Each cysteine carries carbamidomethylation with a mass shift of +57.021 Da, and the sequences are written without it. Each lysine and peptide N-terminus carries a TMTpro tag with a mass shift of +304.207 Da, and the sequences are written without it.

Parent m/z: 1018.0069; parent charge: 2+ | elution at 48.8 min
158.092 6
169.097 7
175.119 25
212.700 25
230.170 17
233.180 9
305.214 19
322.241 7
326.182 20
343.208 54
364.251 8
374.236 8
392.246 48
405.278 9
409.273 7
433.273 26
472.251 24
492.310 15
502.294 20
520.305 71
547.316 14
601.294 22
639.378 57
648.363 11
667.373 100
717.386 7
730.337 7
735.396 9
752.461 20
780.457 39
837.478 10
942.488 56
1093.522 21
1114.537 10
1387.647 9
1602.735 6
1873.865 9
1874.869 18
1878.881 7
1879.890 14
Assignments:
mz,ion
175.12,y1 +R
343.21,y3 +PA
472.25,y4 +E
601.29,y5 +E
730.34,y6 +E
942.49,y8 +IV
1114.54,y10 +GD
1387.65,y12 +SW
1602.74,y14 +NT
433.27,b1 +Q
547.32,b2 +N
648.36,b3 +T
735.40,b4 +S
1093.52,b7 +WGD
158.09,y1-NH3
326.18,y3-NH3
717.39,b4-H2O
405.28,a1
305.21,tag ion
Shortlist:
1) QNTSWGDIVEEEPAR - very strong
Modifications: only the fixed ones
Chemical formula: C81[13C]7H136N22[15N]2O31
Monoisotopic mass: 2033.9979 Da
Error: +0.7 ppm
Share of listed intensity explained: 41%
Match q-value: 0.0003
Order not fixed by the main ion series: G6-D7, I8-V9, P13-A14

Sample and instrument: organism=Rattus norvegicus. Experimental condition: material: whole brain. Protease used: trypsin. Precursors were fragmented using HCD; instrument: Orbitrap Fusion.